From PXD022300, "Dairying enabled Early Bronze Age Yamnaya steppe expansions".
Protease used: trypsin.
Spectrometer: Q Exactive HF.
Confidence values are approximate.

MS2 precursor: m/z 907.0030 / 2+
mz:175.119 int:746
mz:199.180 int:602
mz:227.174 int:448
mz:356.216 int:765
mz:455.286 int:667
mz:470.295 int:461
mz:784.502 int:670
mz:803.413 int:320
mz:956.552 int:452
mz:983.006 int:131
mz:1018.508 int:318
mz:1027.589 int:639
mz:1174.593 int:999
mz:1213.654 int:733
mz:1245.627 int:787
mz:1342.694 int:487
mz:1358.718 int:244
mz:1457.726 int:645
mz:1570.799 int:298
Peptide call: KILDDAEAGDNVGILLR via the M+1 peak - 90%
Calculated monoisotopic mass: 1810.9789 Da; Matched intensity: 52%; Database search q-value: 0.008; Order not shown by the fragments: K1-I2, D5-E7, G9-D10, N11-L16
Peaks accounted for:
y1: 175.12
internal-IL-CO: 199.18
internal-IL: 227.17
b4: 470.30
y7: 784.50
y9: 956.55
y10: 1027.59
y13: 1342.69
y14: 1457.73
y15: 1570.80